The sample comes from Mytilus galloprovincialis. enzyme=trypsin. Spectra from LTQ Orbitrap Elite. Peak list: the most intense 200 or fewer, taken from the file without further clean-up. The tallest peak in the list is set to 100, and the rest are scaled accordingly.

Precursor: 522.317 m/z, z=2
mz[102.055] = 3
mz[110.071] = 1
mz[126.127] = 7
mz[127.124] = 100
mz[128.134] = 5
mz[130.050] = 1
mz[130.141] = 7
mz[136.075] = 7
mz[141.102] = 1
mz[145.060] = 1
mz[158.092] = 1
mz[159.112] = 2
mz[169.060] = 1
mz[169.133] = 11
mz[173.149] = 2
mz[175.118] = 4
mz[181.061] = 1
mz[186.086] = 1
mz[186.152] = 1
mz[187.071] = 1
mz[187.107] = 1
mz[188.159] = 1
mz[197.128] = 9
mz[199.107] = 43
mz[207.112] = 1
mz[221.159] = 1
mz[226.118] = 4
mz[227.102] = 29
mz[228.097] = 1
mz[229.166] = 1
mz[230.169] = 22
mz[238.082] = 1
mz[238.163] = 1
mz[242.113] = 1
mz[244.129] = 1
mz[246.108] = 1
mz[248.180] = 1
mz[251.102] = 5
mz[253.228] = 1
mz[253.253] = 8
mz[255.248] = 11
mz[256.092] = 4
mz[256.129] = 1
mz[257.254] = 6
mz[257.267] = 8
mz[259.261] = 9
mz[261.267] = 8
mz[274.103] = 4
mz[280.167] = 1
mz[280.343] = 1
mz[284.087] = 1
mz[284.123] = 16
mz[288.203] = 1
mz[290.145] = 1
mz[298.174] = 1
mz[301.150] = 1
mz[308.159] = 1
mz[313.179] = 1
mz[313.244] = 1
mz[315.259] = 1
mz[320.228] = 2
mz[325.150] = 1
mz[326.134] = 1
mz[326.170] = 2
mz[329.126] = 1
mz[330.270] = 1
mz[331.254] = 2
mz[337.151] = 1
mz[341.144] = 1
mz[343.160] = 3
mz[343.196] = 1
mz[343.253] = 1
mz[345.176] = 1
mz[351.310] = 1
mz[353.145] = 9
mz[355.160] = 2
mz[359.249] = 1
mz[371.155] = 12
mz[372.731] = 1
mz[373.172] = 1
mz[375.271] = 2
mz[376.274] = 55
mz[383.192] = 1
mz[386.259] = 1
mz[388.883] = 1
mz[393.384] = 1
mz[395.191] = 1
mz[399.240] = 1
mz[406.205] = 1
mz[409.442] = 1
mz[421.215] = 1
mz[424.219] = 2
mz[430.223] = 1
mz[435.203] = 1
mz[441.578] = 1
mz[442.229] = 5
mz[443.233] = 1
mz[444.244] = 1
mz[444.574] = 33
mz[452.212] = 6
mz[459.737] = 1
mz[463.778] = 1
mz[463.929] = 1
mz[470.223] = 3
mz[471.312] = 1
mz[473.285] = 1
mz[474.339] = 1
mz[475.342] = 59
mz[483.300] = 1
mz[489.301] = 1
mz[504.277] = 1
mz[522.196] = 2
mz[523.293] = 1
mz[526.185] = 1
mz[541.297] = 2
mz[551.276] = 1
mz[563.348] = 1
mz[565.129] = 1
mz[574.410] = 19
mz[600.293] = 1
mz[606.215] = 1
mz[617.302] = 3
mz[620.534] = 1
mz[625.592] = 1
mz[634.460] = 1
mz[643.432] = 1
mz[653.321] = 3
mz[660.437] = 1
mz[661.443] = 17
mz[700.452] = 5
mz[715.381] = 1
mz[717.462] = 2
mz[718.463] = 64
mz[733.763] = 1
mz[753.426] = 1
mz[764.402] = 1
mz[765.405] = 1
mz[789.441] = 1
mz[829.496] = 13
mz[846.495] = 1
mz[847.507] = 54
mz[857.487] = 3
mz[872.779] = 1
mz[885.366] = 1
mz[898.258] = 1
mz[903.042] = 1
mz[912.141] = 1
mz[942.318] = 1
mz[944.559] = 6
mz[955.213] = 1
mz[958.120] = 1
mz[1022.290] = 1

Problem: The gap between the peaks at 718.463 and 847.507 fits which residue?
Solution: Gap 129.044: glutamate (E), residue mass 129.043.

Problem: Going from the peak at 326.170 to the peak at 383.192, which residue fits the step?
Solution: The gap amounts to 57.022; the matching residue is glycine (G) at residue mass 57.021.

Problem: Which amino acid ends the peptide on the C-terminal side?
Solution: Lysine, symbol K.

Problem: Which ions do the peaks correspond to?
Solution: 376.274 [y1], 475.342 [y2], 574.410 [y3], 661.443 [y4], 718.463 [y5], 847.507 [y6], 944.559 [y7], 197.128 [b2], 326.170 [b3], 383.192 [b4], 470.223 [b5], 359.249 [y1-17], 643.432 [y4-18], 700.452 [y5-18], 829.496 [y6-18], 463.778 [y7-18^2], 308.159 [b3-18], 452.212 [b5-18], 551.276 [b6-18], 169.133 [a2], 298.174 [a3], 442.229 [a5], 145.060 [internal GS], 159.112 [internal SV-28], 169.060 [internal EG-18], 187.071 [internal EG], 187.107 [internal SV], 199.107 [internal PE-28], 226.118 [internal GSV-18], 227.102 [internal PE], 244.129 [internal GSV], 256.092 [internal EGS-18], 274.103 [internal EGS], 284.123 [internal PEG], 343.196 [internal GSVV], 371.155 [internal PEGS], 373.172 [internal EGSV], 102.055 [imm E], 230.169 [whole tag], 126.127 [reporter], 127.124 [reporter], 128.134 [reporter], 130.141 [reporter], 443.233 [a5 iso1]

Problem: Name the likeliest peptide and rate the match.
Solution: VPEGSVVK[+229.1629]
Posterior probability: 99%